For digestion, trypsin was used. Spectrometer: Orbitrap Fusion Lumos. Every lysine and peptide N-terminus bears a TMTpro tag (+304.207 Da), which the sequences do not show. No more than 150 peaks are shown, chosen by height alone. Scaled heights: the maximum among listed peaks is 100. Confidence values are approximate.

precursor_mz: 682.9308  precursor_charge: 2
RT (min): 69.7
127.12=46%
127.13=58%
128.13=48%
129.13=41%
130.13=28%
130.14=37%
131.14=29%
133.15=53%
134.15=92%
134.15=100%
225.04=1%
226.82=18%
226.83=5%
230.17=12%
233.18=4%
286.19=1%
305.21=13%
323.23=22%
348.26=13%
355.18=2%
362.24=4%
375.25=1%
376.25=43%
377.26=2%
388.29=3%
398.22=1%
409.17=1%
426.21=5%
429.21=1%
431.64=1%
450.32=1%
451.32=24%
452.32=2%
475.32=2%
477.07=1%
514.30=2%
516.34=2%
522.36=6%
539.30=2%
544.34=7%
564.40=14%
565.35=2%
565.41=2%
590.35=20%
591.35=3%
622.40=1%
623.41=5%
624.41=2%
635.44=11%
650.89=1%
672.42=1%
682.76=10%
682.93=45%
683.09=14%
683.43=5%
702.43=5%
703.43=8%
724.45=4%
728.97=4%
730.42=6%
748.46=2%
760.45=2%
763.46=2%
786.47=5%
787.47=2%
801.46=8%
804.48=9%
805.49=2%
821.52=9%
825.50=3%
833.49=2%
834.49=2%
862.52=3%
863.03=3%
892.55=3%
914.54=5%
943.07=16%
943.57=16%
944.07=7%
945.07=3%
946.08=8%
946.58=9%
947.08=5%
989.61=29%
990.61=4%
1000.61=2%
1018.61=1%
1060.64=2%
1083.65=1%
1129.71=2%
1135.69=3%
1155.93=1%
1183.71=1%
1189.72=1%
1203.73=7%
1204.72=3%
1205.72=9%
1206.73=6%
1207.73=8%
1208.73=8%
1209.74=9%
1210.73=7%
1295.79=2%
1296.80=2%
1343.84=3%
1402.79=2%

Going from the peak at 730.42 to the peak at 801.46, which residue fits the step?
Gap: 71.04 | Match: alanine (A) | Residue mass: 71.04

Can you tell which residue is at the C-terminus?
K, lysine.

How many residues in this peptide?
7 residues long.

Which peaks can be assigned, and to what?
451.32 y1, 564.40 y2, 635.44 y3, 821.52 y4, 892.55 y5, 989.61 y6, 376.25 b1, 544.34 b3, 730.42 b4, 801.46 b5, 914.54 b6, 348.26 a1, 516.34 a3, 702.43 a4, 682.93 precursor++, 355.18 internal PAW, 426.21 internal PAWA, 539.30 internal PAWAL, 305.21 whole tag, 127.12 reporter ion, 127.13 reporter ion, 128.13 reporter ion, 129.13 reporter ion, 130.13 reporter ion, 130.14 reporter ion, 131.14 reporter ion, 133.15 reporter ion, 134.15 reporter ion, 134.15 reporter ion, 377.26 b1 M+1, 452.32 y1 M+1, 565.41 y2 M+1, 683.43 precursor++ M+1, 990.61 y6 M+1

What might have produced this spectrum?
APAWALK [very high, 99%]

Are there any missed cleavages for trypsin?
Missed cleavages: none.